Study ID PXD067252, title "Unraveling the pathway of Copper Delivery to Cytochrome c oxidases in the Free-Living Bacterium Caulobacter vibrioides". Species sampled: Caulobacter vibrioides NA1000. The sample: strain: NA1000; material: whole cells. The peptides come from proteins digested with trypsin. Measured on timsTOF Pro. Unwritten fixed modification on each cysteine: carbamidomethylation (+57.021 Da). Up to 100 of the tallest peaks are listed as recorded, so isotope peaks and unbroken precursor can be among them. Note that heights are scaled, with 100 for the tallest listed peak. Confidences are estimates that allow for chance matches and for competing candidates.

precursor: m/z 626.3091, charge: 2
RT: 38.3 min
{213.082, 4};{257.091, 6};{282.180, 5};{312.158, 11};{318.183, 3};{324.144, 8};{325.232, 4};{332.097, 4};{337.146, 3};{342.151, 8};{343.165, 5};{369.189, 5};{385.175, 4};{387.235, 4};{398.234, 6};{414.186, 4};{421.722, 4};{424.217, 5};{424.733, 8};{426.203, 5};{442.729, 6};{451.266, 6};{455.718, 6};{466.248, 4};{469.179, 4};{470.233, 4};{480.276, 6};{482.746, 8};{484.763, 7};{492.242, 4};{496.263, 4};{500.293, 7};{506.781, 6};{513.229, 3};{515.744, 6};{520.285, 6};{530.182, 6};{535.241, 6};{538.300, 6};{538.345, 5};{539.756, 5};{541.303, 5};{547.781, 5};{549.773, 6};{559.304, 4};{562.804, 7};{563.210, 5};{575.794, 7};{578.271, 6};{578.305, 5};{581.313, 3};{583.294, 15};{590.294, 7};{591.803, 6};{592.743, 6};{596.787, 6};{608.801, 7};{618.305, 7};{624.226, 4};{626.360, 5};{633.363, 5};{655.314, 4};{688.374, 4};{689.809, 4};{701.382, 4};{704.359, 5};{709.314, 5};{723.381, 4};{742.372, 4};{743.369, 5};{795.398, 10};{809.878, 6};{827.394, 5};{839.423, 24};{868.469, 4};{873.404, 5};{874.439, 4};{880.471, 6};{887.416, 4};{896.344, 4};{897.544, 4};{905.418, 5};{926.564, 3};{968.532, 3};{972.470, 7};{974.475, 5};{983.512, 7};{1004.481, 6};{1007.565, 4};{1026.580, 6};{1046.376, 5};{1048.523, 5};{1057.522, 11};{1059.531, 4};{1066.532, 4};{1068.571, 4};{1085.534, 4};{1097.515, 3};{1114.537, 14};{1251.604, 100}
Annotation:
- 324.144: b3-H2O
- 342.151: b3
- 492.242: b5-H2O
- 578.271: y4-NH3
- 742.372: y5
- 839.423: y6
- 873.404: b8-H2O
- 1057.522: y8
- 1097.515: y9-NH3
- 1114.537: y9
- 1251.604: precursor
Peptide: HGFAPFAYWR
Estimated probability: 0.90
Molecular formula: C63H78N16O12
Matched intensity: 29%
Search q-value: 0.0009
Observed mass: 1250.604 Da
Order taken from the database: F6-R10